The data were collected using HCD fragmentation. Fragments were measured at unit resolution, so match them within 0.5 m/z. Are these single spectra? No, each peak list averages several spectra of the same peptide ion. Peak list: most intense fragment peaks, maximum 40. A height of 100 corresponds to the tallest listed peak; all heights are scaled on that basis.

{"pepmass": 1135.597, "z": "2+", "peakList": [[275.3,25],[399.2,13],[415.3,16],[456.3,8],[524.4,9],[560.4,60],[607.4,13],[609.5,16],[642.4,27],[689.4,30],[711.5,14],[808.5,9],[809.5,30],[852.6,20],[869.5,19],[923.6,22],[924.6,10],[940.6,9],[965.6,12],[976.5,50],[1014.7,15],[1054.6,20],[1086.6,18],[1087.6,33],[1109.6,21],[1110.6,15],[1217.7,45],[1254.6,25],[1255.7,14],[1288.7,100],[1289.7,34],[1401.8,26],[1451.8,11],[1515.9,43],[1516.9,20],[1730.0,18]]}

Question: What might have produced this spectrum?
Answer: LINAETLNIAIQSEAEGLDQK
Confidence in the match: 99%

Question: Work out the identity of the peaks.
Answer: y2 = 275.3, b5-NH3 = 524.4, y5 = 560.4, y11++ = 609.5, b6 = 642.4, y6 = 689.4, b8-NH3 = 852.6, b8 = 869.5, b9-NH3 = 965.6, y9 = 976.5, y10-H2O = 1086.6, y10-NH3 = 1087.6, y11 = 1217.7, y12 = 1288.7, y12 isotope = 1289.7, y13 = 1401.8, y14 = 1515.9, y14 isotope = 1516.9, y16 = 1730.0